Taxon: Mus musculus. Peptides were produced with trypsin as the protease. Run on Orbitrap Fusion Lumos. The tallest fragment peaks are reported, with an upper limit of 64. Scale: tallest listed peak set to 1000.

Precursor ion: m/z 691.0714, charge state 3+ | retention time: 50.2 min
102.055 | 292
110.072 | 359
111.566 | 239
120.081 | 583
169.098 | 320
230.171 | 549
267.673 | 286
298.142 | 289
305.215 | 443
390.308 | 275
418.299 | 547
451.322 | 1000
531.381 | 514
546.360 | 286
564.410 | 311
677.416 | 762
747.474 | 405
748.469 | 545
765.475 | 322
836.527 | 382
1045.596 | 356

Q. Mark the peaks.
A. 451.322 [y1 +K[TMTpro]], 677.416 [y3 +PE], 418.299 [b1 +[TMTpro]-L], 531.381 [b2 +L], 765.475 [b4 +FS], 836.527 [b5 +A], 747.474 [b4-H2O], 390.308 [a1], 102.055 [immonium E], 120.081 [immonium F], 305.215 [cleaved tag]

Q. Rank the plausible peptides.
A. [TMTpro]-LLFSATLTQDPEK[TMTpro] (very strong)